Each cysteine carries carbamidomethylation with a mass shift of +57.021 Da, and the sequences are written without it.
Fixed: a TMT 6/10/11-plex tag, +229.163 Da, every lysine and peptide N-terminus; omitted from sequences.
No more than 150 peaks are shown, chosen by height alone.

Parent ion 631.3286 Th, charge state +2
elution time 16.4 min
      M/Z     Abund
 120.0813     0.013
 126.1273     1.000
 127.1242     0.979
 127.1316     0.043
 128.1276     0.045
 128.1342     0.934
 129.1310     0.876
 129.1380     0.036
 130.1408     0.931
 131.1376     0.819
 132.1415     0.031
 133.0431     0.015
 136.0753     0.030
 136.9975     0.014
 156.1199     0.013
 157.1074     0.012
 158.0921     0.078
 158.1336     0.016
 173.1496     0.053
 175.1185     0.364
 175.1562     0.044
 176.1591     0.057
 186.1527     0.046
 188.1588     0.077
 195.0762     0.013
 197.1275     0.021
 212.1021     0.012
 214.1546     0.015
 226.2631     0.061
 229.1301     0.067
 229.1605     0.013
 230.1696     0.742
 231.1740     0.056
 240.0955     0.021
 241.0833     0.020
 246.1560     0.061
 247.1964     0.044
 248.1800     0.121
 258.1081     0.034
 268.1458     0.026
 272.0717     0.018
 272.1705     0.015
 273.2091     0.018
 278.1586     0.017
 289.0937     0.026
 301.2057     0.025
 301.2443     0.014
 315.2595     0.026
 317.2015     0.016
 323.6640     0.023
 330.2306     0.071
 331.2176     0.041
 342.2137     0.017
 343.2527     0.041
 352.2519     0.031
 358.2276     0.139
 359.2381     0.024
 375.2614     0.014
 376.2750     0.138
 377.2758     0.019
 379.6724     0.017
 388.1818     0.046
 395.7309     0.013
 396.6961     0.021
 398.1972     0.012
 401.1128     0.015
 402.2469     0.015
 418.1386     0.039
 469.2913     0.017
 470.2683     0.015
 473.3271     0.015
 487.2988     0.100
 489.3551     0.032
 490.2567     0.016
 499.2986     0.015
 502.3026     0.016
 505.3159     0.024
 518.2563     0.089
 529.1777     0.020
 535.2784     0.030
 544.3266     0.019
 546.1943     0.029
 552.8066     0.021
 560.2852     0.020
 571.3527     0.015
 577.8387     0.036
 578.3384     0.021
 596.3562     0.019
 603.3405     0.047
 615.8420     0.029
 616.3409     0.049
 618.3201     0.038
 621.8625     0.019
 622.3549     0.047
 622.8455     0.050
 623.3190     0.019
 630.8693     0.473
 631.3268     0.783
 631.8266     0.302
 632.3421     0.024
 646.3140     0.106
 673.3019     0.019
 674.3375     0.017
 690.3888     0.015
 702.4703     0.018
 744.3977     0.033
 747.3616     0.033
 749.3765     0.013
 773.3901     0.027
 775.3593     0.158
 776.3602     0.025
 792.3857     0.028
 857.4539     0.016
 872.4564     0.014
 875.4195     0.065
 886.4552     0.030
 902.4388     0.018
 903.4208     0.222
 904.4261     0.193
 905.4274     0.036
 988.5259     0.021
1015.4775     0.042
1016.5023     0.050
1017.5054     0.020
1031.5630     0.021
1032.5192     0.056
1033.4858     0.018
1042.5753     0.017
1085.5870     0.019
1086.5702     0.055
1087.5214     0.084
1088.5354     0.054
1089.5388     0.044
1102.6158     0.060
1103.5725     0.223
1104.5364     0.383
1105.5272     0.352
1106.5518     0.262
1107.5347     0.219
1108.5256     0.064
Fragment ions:
126.1273 reporter ion
127.1242 reporter ion
128.1342 reporter ion
130.1408 reporter ion
129.1310 reporter ion
131.1376 reporter ion
631.3268 precursor^2
230.1696 tag ion
175.1185 y1
631.8266 precursor^2 M+1
903.4208 b5
904.4261 b5 M+1
775.3593 b4
358.2276 b1
646.3140 b3
487.2988 y4
518.2563 b2
1087.5214 b7
158.0921 y1-NH3
330.2306 a1
229.1301 y2-NH3
875.4195 a5
246.1560 y2
231.1740 tag ion M+1
1016.5023 b6
616.3409 y5
128.1276 reporter ion
127.1316 reporter ion
418.1386 int. CQE
618.3201 a3
129.1380 reporter ion
905.4274 b5 M+2
747.3616 a4
744.3977 y6
132.1415 reporter ion M+1
546.1943 int. CQEQ
776.3602 b4 M+1
359.2381 y3
1017.5054 b6 M+1
342.2137 y3-NH3
490.2567 a2
133.0431 C(cam) immonium
470.2683 y4-NH3
157.1074 y1-H2O
ID: QCQEQIAR (confidence 0.99)
Modifications: only the fixed ones
Formula: C48[13C]4H89N16[15N]O17S
Explained intensity: 68%
Protein match: Mitochondrial potassium channel ATP-binding subunit (ABCB8, Q9NUT2)
Protein's organism: Homo sapiens
Observed mass: 1260.643 Da
Order not fixed by the main ion series: none

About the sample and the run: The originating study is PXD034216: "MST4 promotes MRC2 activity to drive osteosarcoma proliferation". The biological source of the sample is Homo sapiens. Conditions of this sample: strain: SaOS-2; material: osteosarcoma cells; tmt mix: MST4 overexpression and empty vector control, three replicates each. The protease used was trypsin. Note that the data were acquired on Orbitrap Fusion with HCD fragmentation.